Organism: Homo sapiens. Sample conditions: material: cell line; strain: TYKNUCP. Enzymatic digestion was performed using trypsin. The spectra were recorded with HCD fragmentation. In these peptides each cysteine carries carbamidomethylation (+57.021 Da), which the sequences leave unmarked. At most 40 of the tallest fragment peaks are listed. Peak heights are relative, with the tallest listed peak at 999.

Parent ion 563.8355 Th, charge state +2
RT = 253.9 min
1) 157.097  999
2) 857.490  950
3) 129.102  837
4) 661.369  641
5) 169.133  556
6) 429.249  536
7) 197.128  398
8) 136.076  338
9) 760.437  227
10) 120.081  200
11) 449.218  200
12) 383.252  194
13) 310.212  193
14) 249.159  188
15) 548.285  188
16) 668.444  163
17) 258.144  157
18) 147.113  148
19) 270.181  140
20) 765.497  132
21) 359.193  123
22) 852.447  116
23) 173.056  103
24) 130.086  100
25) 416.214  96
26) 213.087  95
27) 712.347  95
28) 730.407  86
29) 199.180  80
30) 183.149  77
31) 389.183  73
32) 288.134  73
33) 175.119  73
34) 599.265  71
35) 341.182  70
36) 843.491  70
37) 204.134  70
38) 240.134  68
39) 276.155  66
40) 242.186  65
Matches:
1. (carb)-LIPVLVNGMK (prob. 99%)
Modifications: carbamylation on the N-terminus
Monoisotopic mass: 1125.6580 Da
Error: -1.4 ppm
Share of listed intensity explained: 68%
From protein: Transportin-1 (TNPO1, Q92973)
Position in protein: 308-317
Species: Homo sapiens
Order not fixed by the main ion series: N7-M9
Interpreted peaks:
- 147.113: y1
- 449.218: y4
- 548.285: y5
- 661.369: y6
- 760.437: y7
- 857.490: y8
- 429.249: y8++
- 157.097: b1
- 270.181: b2
- 130.086: y1-NH3
- 129.102: a1
- 242.186: a2
- 169.133: PV-CO internal
- 197.128: PV internal
- 310.212: IPV internal